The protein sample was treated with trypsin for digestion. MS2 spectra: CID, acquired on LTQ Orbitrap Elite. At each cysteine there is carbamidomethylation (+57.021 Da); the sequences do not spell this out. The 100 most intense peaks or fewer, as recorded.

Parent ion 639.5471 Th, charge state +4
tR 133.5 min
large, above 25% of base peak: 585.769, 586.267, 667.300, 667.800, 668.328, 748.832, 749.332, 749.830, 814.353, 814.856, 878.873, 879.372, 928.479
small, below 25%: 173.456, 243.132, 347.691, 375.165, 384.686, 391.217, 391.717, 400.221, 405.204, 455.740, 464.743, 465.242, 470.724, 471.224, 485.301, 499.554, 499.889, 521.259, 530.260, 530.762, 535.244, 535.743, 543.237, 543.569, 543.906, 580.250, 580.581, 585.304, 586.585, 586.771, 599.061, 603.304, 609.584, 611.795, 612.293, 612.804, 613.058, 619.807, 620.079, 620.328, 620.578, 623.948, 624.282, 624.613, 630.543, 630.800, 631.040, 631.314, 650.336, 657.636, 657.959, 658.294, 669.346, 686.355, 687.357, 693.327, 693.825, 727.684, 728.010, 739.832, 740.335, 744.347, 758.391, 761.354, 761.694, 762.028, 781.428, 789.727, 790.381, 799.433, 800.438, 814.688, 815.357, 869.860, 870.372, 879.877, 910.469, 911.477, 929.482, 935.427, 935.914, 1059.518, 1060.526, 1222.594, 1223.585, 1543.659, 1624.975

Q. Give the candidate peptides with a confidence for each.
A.
1. ICTPLTLEMYYTEMDPERHR (99%)

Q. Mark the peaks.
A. internal LE (243.132), y5++ (347.691), b3+ (375.165), y6++ (405.204), y7++ (470.724), y7++ iso1 (471.224), y11+++ (499.554), y11+++ iso1 (499.889), y8++ (535.244), y8++ iso1 (535.743), y12+++ (543.237), y12+++ iso1 (543.569), y12+++ iso2 (543.906), b5+ (585.304), y9++ (585.769), y9++ iso1 (586.267), y9++ iso2 (586.771), y14+++ (623.948), y14+++ iso1 (624.282), y14+++ iso2 (624.613), y15+++ (657.636), y10-H2O++ (658.294), y10++ (667.300), y10++ iso1 (667.800), b6+ (686.355), b6+ iso1 (687.357), y17+++ (727.684), y11-H2O++ (739.832), y11-H2O++ iso1 (740.335), y11++ (748.832), y11++ iso1 (749.332), y11++ iso2 (749.830), y18+++ (761.354), y18+++ iso1 (761.694), y18+++ iso2 (762.028), b7-H2O+ (781.428), b7+ (799.433), b7+ iso1 (800.438), y12++ (814.353), y12++ iso1 (814.856), y12++ iso2 (815.357), y13-H2O++ (869.860), y13-NH3++ (870.372), y13++ (878.873), y13++ iso1 (879.372), y13++ iso2 (879.877), b8-H2O+ (910.469), b8+ (928.479), b8+ iso1 (929.482), y14++ (935.427), b9+ (1059.518), b9+ iso1 (1060.526), b10+ (1222.594)

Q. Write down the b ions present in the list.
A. b3, b5, b6, b7, b8, b9 and b10.

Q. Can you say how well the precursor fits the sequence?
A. Compared with the calculated m/z (639.5486), the error amounts to -2.4 ppm.

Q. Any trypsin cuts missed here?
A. 1 found, after R18.

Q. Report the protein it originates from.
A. Neuron-specific vesicular protein calcyon (Caly, Q9DCA7), residues 124 to 143.